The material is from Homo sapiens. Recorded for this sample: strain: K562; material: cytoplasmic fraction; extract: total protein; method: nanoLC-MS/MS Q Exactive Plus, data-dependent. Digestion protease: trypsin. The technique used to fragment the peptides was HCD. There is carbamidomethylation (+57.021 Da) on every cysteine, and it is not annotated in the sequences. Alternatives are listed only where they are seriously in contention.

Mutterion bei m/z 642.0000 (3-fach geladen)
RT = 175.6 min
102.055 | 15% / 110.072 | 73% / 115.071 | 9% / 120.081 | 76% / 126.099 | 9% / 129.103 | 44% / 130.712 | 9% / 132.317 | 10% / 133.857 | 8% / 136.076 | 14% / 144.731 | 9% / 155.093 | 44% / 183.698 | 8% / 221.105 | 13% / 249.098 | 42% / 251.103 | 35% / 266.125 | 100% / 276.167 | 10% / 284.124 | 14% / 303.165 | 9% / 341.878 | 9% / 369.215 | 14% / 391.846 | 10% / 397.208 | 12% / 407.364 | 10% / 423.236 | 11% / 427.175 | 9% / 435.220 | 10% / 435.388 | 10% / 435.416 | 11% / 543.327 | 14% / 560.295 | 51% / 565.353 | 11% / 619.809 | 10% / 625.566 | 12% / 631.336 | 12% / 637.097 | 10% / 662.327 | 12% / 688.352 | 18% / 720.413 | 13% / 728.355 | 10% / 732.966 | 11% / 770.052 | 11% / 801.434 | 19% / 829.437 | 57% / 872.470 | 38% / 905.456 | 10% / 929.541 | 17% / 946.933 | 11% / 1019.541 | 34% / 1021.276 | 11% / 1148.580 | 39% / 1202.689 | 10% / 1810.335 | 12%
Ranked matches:
1. HQPADLLEFALQHFTR at M+1: 0.90
Mods: none | Theoretical neutral mass: 1921.9799 Da | Cleavages seen: 10 of 15 | Protein: cAMP-dependent protein kinase type II-beta regulatory subunit (PRKAR2B, P31323) | Residues whose order the peaks leave open: H1-Q2, P3-L6, T15-R16
Peak identities: 102.055 = immonium E, 110.072 = immonium H, 120.081 = immonium F, 249.098 = b2-NH3, 266.125 = b2, 276.167 = y2, 284.124 = PAD internal, 397.208 = PADL internal, 423.236 = y3, 560.295 = y4, 631.336 = y10++, 662.327 = b6, 688.352 = y5, 801.434 = y6, 829.437 = y14++, 872.470 = y7, 1019.541 = y8, 1148.580 = y9